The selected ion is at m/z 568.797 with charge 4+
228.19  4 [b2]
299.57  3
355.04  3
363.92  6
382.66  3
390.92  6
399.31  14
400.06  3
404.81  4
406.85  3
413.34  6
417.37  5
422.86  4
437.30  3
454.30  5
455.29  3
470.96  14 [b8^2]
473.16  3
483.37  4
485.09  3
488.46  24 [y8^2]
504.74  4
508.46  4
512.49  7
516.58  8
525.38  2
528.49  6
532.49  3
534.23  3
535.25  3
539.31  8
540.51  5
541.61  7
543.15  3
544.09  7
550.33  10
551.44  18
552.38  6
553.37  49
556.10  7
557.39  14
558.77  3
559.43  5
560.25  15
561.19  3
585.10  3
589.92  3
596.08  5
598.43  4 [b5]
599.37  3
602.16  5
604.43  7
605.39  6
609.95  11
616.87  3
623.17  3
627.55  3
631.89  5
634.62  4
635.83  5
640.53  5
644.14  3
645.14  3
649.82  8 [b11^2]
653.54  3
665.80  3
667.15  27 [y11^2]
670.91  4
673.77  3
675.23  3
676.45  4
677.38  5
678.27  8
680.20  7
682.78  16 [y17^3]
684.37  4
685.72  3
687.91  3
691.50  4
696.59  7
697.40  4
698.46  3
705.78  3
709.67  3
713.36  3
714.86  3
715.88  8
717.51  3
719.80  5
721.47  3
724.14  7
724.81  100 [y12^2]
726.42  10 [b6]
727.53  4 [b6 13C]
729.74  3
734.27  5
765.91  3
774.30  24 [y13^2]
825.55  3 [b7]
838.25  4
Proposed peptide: VKLEQQVDDLEGSLE[Carbamidomethyl]QEKK - 0.30 or VKLEQQVDDLEGSLEQEK[Carbamidomethyl]K - 0.20 or VKLEQQVDDLEGSLEQE[Carbamidomethyl]KK - 0.15

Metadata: Taxonomy: Mus musculus. Proteomic study of mouse soleus muscle under altered gravity (spaceflight, hypergravity and hindlimb unloading) to find gravity-responsive proteins linked to muscle and bone loss. Muscles from male C57BL/6J mice were analysed against matched controls, and soluble and insoluble protein fractions appear to have been measured separately. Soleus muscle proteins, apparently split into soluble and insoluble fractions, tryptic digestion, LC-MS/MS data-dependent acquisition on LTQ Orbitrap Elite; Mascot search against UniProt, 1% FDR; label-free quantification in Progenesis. The proteins were cleaved with trypsin. The instrument used was LTQ Orbitrap Elite. Expect fragment mass errors of up to 0.5 m/z.